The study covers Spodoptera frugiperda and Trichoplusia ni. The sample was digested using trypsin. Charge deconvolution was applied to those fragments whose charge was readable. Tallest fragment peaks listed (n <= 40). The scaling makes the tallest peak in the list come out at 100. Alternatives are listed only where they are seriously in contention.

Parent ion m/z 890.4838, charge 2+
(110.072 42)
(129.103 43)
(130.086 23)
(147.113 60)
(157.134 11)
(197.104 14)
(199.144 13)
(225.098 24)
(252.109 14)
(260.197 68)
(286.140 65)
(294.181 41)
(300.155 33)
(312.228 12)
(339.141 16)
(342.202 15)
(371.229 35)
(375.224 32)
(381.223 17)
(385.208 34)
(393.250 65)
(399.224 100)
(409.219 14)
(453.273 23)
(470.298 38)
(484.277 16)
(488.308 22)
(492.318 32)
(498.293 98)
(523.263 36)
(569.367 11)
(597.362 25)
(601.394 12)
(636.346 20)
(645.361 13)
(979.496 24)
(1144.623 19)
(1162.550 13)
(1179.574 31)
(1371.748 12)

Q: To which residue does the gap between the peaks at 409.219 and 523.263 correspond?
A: Subtraction gives 114.044, which matches the residue mass of asparagine (N) (114.043).

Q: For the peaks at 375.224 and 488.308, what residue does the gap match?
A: Subtraction gives 113.084, which matches the residue mass of leucine or isoleucine (L/I) (113.084).

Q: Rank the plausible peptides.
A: ALSHNITNQAEIIDLK (high, 99%)

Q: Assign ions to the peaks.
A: 147.113 = y1 +K | 260.197 = y2 +L | 375.224 = y3 +D | 488.308 = y4 +I | 601.394 = y5 +I | 1144.623 = y10 | 1371.748 = y12 +NI | 409.219 = b4 | 523.263 = b5 +N | 636.346 = b6 +I | 979.496 = b9 +TNQ | 1179.574 = b11 +AE | 129.103 = y1-H2O | 130.086 = y1-NH3 | 470.298 = y4-H2O | 1162.550 = b11-NH3 | 157.134 = a2 | 381.223 = a4 | 339.141 = internal SHN | 342.202 = internal IID | 110.072 = Imm-H

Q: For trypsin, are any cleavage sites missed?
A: There are none.

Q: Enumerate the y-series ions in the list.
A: y1, y2, y3, y4, y5, y10 and y12.

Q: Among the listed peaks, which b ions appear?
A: b4, b5, b6, b9 and b11.